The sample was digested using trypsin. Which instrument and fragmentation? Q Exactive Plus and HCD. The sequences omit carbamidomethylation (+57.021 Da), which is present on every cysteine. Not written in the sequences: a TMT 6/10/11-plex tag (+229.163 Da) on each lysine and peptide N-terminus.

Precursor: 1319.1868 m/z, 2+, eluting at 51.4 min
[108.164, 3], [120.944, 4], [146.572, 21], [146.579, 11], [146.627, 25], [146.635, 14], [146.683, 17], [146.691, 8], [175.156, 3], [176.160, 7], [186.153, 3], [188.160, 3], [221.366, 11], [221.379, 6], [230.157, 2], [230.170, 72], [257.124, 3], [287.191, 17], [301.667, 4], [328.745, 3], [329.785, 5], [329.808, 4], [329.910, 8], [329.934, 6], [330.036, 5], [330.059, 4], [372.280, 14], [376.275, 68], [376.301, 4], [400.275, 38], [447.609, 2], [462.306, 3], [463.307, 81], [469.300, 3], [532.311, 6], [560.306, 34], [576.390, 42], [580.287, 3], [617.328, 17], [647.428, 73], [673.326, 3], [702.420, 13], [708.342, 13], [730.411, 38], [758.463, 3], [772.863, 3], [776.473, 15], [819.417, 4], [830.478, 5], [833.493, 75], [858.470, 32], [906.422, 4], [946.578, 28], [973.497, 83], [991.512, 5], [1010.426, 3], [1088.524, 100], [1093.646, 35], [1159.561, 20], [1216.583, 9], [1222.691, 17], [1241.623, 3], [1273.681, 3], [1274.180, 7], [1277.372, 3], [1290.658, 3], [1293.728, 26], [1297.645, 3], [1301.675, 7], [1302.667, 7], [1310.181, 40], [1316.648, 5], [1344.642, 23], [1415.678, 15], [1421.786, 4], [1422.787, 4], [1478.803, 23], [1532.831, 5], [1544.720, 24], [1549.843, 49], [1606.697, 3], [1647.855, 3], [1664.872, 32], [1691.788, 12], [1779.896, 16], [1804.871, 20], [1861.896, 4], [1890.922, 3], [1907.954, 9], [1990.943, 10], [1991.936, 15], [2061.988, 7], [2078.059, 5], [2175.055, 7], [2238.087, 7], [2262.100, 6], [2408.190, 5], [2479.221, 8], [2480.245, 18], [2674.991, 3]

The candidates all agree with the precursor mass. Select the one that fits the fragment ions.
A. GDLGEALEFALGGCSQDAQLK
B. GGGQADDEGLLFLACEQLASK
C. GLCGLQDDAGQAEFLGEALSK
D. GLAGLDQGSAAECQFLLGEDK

Option C, GLCGLQDDAGQAEFLGEALSK.

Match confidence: very strong, 99%
Ions assigned: cleaved tag at 230.170 | int(AGQ) at 257.124 | b1 at 287.191 | a2 at 372.280 | y1 at 376.275 | b2 at 400.275 | y2 at 463.307 | a3 at 532.311 | b3 at 560.306 | y3 at 576.390 | b4 at 617.328 | y4 at 647.428 | a5 at 702.420 | b5 at 730.411 | y5-H2O at 758.463 | y5 at 776.473 | a6 at 830.478 | y6 at 833.493 | b6 at 858.470 | y7 at 946.578 | b7 at 973.497 | b8 at 1088.524 | y8 at 1093.646 | b9 at 1159.561 | b10 at 1216.583 | y9 at 1222.691 | y10 at 1293.728 | precursor-H2O++ at 1310.181 | a11 at 1316.648 | b11 at 1344.642 | b12 at 1415.678 | y11 at 1421.786 | y11 iso1 at 1422.787 | y12 at 1478.803 | b13 at 1544.720 | y13 at 1549.843 | y14-NH3 at 1647.855 | y14 at 1664.872 | b14 at 1691.788 | y15 at 1779.896 | b15 at 1804.871 | b16 at 1861.896 | y16-NH3 at 1890.922 | y16 at 1907.954 | b17 at 1990.943 | b17 iso1 at 1991.936 | b18 at 2061.988 | y18 at 2078.059 | b19 at 2175.055 | y19 at 2238.087 | b20 at 2262.100